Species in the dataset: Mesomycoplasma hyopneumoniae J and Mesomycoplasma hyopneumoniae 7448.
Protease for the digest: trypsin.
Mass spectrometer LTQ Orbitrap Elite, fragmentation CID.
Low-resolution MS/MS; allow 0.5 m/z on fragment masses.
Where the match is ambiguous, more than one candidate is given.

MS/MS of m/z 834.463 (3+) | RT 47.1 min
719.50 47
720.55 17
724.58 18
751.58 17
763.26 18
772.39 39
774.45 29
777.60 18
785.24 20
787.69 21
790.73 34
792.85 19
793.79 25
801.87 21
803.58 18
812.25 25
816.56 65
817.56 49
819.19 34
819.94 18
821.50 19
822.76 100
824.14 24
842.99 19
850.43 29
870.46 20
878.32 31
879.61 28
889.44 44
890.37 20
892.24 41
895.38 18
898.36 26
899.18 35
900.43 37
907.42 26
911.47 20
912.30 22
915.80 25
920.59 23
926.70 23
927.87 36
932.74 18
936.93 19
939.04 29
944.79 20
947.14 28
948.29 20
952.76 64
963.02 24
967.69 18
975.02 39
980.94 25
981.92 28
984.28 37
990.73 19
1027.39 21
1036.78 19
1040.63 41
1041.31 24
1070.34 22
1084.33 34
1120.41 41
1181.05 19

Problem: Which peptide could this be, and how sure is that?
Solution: VYTSASKIPFVQSGFGIAILSTSK
P(correct): 0.99

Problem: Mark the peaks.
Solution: y7 (719.50) | y9 (889.44) | y18 2+ (947.14) | y19 2+ (990.73) | y22 2+ (1120.41) | b8 (850.43) | b17 2+ (892.24) | b18 2+ (927.87) | b19 2+ (984.28) | b20 2+ (1040.63) | b21 2+ (1084.33) | y7 isotope (720.55) | y9 isotope (890.37)

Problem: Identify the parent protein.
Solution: Small ribosomal subunit protein uS8 (rpsH, Q4AAF4, Mesomycoplasma hyopneumoniae), residues 86 to 109.

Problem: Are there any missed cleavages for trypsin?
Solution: No cut occurred after K7, so the count is 1.

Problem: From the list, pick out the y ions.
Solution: y7, y9, y18, y19 and y22.